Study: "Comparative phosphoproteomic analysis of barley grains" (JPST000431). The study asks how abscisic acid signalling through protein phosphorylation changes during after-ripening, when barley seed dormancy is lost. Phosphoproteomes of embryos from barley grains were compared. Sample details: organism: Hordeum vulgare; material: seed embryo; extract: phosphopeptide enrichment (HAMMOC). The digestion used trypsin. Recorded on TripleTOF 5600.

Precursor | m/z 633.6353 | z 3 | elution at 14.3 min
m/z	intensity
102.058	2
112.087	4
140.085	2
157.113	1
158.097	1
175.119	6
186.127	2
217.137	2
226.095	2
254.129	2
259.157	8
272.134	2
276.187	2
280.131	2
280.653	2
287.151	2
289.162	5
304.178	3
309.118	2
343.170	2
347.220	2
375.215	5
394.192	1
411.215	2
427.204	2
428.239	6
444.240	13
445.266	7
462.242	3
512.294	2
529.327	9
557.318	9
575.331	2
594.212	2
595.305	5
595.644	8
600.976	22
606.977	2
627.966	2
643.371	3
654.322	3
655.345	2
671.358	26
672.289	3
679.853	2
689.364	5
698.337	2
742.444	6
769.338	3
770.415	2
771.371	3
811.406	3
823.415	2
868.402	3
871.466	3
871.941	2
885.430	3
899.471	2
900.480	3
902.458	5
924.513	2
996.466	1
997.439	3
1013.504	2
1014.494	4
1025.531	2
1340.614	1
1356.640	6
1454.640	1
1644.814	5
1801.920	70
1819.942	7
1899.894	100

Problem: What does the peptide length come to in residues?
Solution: Residues: 15.

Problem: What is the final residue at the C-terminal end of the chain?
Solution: It is arginine (R).

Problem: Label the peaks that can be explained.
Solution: y1+ +R 175.12; y3+ +NR 445.27; y4++ +D 280.65; y7+ +NVE 902.46; b2+ +RF 304.18; b3+ +A 375.22; b6+ +S[Phospho]IN 769.34; b7+ +V 868.40; b8+ +E 997.44; b12+ 1454.64; y3-NH3+ 428.24; y4-NH3++ 272.13; y6-NH3+ 771.37; y7-NH3+ 885.43; y14-H3PO4+ 1644.81; b2-NH3+ 287.15; b4-H3PO4+ 444.24; b5-H3PO4+ 557.32; b6-H3PO4+ 671.36; b8-H3PO4+ 899.47; b9-H3PO4+ 1013.50; b12-H3PO4+ 1356.64; a2+ 276.19; a3+ 347.22; prec-H3PO4+++ 600.98; prec-NH3+++ 627.97; imm. R-NH3 112.09

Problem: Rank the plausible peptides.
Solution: RFAS[Phospho]INVENVEDNRR 95%

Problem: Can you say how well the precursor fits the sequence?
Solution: A theoretical m/z of 633.6338 puts the error at +2.4 ppm.

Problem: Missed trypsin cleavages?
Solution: n = 2; after R1 and R14.

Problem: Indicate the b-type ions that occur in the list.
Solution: b2, b3, b6, b7, b8 and b12.

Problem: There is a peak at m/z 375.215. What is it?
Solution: m/z: 375.215 | Ion: b3+ | Description: the first 3 residues (RFA), charge 1+